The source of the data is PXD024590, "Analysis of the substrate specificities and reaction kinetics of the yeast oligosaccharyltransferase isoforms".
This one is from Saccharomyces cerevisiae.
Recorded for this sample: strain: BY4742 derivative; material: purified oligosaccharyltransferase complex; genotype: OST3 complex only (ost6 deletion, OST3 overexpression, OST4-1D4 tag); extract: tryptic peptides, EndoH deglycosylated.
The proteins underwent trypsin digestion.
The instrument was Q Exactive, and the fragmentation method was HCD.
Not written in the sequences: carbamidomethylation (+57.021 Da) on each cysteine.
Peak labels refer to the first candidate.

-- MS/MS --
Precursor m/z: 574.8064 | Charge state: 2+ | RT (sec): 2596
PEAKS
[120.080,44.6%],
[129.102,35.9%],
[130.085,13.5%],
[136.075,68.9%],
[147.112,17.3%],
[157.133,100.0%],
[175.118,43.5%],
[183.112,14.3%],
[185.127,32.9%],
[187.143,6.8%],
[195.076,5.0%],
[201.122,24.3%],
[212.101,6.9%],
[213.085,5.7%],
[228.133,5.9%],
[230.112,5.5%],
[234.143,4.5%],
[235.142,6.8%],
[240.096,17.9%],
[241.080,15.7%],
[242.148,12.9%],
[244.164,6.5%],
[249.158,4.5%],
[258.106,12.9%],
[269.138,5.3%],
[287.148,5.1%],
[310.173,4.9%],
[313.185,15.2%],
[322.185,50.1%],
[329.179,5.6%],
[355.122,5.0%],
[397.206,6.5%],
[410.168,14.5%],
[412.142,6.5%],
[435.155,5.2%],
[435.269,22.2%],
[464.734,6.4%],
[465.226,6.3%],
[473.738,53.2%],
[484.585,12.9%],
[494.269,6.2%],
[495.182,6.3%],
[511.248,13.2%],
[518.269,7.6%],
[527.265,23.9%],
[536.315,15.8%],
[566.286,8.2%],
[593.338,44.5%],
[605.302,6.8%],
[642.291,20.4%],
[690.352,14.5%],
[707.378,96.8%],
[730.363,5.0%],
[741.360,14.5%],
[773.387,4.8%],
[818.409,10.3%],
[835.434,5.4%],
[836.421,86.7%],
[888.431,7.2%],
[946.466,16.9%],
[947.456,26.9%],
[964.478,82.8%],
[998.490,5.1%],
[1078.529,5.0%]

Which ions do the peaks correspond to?
175.118 [y1 +R], 322.185 [y2 +F], 435.269 [y3 +I], 536.315 [y4 +T], 593.338 [y5 +G], 707.378 [y6 +N], 836.421 [y7 +E], 964.478 [y8 +Q], 185.127 [b2 +AL], 313.185 [b3 +Q], 690.352 [y6-NH3], 818.409 [y7-H2O], 946.466 [y8-H2O], 947.456 [y8-NH3], 473.738 [y8-H2O 2+], 157.133 [a2], 566.286 [prec-NH3 2+], 230.112 [internal QE-CO], 240.096 [internal QE-H2O], 242.148 [internal LQ], 258.106 [internal QE], 120.080 [imm F]

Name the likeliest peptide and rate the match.
ALQENGTIFR [confident]

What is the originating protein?
Nucleoporin ASM4 (ASM4, Q05166), residues 369 to 378.

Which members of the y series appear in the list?
y1, y2, y3, y4, y5, y6, y7 and y8.

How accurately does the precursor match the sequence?
With a calculated m/z of 574.8066, the error comes to -0.3 ppm.

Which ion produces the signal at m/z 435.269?
At m/z 435.269 the ion is y3, which denotes the last 3 residues (IFR), charge 1+.